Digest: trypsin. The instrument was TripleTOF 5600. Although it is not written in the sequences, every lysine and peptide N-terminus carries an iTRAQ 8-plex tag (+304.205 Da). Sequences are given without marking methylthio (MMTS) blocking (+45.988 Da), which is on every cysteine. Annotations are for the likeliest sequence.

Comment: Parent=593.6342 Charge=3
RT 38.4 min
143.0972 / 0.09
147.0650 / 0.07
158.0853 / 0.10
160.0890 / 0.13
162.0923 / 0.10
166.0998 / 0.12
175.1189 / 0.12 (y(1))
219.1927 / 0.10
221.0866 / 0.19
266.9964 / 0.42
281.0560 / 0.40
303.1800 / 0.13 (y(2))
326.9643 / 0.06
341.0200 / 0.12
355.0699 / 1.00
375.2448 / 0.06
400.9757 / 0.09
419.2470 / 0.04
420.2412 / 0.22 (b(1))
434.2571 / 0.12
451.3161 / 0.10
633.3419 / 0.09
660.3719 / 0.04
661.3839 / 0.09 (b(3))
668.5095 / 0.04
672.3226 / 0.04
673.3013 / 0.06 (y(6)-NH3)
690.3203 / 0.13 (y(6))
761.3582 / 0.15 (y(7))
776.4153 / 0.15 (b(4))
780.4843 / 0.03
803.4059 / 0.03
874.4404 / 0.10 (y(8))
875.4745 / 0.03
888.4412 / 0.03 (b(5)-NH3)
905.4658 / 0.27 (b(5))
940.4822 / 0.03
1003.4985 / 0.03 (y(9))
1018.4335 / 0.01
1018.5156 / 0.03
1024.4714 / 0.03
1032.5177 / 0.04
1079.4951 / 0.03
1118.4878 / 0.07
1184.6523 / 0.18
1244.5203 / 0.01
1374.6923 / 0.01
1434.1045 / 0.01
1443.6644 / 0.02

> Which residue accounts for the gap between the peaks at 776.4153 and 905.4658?
The separation is 129.0505, consistent with glutamate (E) at residue mass 129.0426.

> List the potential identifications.
DLQDELAGNSEQR (almost certain)

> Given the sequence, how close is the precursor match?
With a calculated m/z of 593.6323, the error comes to +3.3 ppm.

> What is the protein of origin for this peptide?
Structural maintenance of chromosomes protein 3 (SMC3, Q9UQE7), residues 311 to 323.

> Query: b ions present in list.
b1, b3, b4 and b5.